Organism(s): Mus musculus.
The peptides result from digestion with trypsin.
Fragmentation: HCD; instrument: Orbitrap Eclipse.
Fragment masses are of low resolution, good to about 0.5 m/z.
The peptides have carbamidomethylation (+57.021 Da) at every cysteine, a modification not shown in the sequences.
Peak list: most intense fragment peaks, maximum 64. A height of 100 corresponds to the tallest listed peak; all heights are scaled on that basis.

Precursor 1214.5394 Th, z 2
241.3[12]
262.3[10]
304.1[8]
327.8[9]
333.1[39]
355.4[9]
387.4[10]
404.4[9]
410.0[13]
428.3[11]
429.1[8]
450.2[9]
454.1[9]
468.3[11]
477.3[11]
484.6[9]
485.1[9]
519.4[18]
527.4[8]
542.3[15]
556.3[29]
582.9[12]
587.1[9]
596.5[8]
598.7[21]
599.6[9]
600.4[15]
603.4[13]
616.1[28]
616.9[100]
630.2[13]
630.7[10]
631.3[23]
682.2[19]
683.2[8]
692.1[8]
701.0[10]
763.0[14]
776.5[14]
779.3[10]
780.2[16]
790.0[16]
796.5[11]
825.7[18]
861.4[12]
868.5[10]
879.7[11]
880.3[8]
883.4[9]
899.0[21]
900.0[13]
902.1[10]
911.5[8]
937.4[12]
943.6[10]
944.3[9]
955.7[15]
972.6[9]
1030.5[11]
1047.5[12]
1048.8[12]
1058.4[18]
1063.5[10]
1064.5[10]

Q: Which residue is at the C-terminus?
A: Arginine, i.e. R.

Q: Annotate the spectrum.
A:
  333.1 y3
  596.5 y12++
  616.1 y6
  630.2 b5
  779.3 y7
  1063.5 y10

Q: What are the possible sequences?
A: TRENECHFYAGGQVYPGEASR [0.99]